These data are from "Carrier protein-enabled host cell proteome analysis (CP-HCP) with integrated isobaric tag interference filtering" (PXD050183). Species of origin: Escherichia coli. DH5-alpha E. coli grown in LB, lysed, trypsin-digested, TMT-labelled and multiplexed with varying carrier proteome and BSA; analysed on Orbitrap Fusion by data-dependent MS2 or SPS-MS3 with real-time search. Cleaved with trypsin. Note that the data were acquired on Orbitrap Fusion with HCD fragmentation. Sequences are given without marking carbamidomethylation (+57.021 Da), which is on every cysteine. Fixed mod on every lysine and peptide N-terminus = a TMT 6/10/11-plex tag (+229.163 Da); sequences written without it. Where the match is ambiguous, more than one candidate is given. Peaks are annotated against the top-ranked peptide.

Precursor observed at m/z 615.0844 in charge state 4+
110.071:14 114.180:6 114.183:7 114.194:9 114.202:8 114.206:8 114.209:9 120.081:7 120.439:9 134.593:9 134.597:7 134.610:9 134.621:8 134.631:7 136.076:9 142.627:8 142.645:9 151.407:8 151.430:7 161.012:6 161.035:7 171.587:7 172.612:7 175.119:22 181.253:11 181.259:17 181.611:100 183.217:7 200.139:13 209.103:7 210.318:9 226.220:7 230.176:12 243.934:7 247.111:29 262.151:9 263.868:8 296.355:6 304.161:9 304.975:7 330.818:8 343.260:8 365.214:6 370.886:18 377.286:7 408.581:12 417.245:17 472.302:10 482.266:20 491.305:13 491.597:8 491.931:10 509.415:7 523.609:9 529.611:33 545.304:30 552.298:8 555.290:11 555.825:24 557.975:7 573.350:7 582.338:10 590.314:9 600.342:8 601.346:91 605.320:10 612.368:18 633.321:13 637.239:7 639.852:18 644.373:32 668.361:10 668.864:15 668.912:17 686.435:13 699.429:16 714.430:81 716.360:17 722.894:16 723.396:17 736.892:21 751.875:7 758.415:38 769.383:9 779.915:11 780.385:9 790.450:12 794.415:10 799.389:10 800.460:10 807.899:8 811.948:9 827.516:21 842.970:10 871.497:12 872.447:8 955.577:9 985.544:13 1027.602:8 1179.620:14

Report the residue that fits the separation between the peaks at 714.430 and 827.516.
The interval measures 113.086 and matches leucine or isoleucine (L/I), residue mass 113.084.

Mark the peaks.
110.071 H immonium
175.119 y1
209.103 int AH
304.161 y2
343.260 b1
417.245 y3
472.302 b2
491.597 b11^3+
491.931 b11^3+ 13C
529.611 b12^3+
545.304 y4
573.350 a3
582.338 b8^2+
590.314 y10^2+
601.346 b3
605.320 b14^3+
639.852 b9^2+
644.373 y5
668.361 b10^2+
668.864 b10^2+ 13C
686.435 a4
714.430 b4
716.360 y12^2+
736.892 b11^2+
751.875 y13^2+
758.415 y6
827.516 b5
871.497 y7
872.447 y15^2+
955.577 b6
985.544 y8
1179.620 y10

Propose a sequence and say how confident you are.
LEEIIQAHDGHNLNVQLER
Reliability: 99%
Competing matches: none found

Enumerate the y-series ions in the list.
y1, y2, y3, y4, y5, y6, y7, y8, y10, y12, y13 and y15.

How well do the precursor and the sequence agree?
The theoretical m/z is 615.0816, which gives an error of +4.5 ppm.

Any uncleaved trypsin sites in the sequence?
None.

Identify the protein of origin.
Energy-dependent translational throttle protein EttA (ettA, P0A9W4), residues 128 to 146.